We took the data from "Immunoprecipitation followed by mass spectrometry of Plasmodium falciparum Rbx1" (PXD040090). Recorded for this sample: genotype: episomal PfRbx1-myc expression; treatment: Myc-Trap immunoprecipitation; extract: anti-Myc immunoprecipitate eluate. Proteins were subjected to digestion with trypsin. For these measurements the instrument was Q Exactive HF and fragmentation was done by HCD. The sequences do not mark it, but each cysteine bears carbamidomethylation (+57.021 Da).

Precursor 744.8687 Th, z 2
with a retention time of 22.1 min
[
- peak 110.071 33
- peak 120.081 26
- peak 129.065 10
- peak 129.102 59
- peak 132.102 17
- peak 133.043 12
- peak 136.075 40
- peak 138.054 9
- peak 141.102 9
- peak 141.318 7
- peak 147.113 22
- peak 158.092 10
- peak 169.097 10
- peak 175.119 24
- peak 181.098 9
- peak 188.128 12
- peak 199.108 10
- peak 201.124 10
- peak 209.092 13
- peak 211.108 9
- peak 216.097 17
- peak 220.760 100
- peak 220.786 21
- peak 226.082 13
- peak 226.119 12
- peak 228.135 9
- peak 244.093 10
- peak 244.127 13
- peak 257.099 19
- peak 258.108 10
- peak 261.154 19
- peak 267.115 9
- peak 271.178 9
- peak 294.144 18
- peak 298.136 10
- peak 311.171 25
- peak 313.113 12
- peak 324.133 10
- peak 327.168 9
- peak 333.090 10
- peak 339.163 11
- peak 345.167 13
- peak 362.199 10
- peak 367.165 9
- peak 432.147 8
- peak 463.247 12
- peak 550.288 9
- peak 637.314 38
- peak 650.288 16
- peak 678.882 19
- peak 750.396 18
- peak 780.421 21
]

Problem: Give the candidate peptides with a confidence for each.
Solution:
1. (-17.03)-QNINNTAISSTTNK [confident]

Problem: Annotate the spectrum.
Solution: y1-H2O (129.102), y6 (637.314), a3 (311.171), y1 (147.113), y2 (261.154), y7 (750.396), b6-H2O (650.288), b2 (226.082), y2-NH3 (244.127), y4 (463.247), b3 (339.163), y3 (362.199), y5 (550.288)

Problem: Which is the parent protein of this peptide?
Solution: Coatomer subunit gamma (PF3D7_1145100, Q8IHR6), residues 301 to 314.

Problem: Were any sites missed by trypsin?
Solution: No.

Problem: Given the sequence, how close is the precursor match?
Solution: By calculation the m/z is 744.8681, which means an error of +0.8 ppm.